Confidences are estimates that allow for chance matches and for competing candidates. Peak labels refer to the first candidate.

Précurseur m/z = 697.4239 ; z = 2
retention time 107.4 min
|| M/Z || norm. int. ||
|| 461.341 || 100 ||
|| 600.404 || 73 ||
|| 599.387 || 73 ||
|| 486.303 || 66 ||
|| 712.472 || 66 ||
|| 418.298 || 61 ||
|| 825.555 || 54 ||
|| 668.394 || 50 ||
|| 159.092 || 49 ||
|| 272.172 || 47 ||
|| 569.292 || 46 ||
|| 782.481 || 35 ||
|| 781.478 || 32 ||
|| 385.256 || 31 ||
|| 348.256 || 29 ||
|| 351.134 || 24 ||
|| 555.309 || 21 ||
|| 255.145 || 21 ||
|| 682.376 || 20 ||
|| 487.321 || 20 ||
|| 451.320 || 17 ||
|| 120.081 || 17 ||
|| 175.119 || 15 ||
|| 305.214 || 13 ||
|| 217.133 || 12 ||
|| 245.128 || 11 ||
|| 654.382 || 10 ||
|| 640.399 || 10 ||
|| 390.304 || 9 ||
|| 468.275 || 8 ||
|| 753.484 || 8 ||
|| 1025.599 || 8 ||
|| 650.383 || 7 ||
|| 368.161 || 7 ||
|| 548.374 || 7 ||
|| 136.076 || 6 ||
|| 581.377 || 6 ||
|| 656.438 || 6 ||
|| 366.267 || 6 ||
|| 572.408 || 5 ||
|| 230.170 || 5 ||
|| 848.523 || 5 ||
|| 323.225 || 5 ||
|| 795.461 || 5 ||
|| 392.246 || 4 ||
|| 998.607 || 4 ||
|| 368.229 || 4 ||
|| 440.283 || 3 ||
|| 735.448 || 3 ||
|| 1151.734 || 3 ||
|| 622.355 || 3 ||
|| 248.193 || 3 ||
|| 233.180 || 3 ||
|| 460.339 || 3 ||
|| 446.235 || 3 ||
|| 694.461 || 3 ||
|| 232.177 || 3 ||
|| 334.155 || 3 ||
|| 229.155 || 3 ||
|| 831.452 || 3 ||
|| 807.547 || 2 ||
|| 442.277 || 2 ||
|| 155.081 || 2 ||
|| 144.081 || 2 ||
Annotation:
| m/z | ion |
|---|---|
| 175.119 | y1 |
| 272.172 | y2 |
| 385.256 | y3 |
| 486.303 | y4 |
| 599.387 | y5 |
| 712.472 | y6 |
| 825.555 | y7 |
| 418.298 | b1 |
| 569.292 | b2 |
| 682.376 | b3 |
| 795.461 | b4 |
| 255.145 | y2-NH3 |
| 368.229 | y3-NH3 |
| 581.377 | y5-H2O |
| 694.461 | y6-H2O |
| 807.547 | y7-H2O |
| 390.304 | a1 |
| 654.382 | a3 |
| 305.214 | whole tag |
Top hit: (+304.21)-LC(+47.98)LLLTLPR [probable, 90%]
Chemical formula: C56[13C]7H113N13[15N]2O17S
Monoisotopic mass: 1392.8335 Da
Backbone bonds with an ion: 8 of 8
Protein: WD repeat domain 47 (Wdr47, G3V9M3)
Residues: 144-152
Organism: Rattus norvegicus
Precursor neutral mass: 1392.833 Da

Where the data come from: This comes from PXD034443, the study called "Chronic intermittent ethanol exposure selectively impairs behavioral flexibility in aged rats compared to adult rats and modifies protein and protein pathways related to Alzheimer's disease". Organism(s): Rattus norvegicus. The sample was digested using trypsin. The instrument in this experiment was Q Exactive HF.